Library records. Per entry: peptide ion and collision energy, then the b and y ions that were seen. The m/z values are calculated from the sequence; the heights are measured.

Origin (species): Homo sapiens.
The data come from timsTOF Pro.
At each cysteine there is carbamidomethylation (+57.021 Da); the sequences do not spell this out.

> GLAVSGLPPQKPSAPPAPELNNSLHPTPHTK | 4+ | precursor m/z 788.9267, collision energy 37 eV
242.150 54 b3
341.218 46 b4
385.219 43 y3
428.250 54 b5
482.272 48 y4
485.272 55 b6
509.277 100 y9 2+
566.299 71 y10 2+
583.320 39 y5
598.356 20 b7
623.320 48 y11 2+
652.372 39 b14 2+
679.862 28 y12 2+
680.373 59 y6
749.425 47 b16 2+
784.943 14 b17 2+
792.910 31 y14 2+
817.432 52 y7
828.429 74 y15 2+
876.955 47 y16 2+
920.520 40 b10
925.481 69 y17 2+
930.516 32 y8
1053.042 38 y20 2+
1245.633 11 y11

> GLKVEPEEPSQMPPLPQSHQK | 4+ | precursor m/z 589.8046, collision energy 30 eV
275.171 45 y2
362.690 52 y6 2+
398.276 32 b4
412.230 48 y3
490.258 56 b9 2+
499.262 38 y4
516.285 100 y9 2+
527.319 98 b5
533.774 46 b10 2+
581.805 60 y10 2+
624.372 28 b6
627.321 56 y5
724.374 48 y6
737.877 53 y13 2+
753.414 59 b7
837.458 46 y7
865.445 40 b16 2+
882.457 58 b8
929.474 13 b17 2+
934.510 47 y8
1031.563 52 y9
1162.604 19 y10

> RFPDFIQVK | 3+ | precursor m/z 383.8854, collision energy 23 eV
304.177 100 b2
374.240 77 y3
487.324 80 y4
516.257 94 b4
663.325 66 b5
749.419 56 y6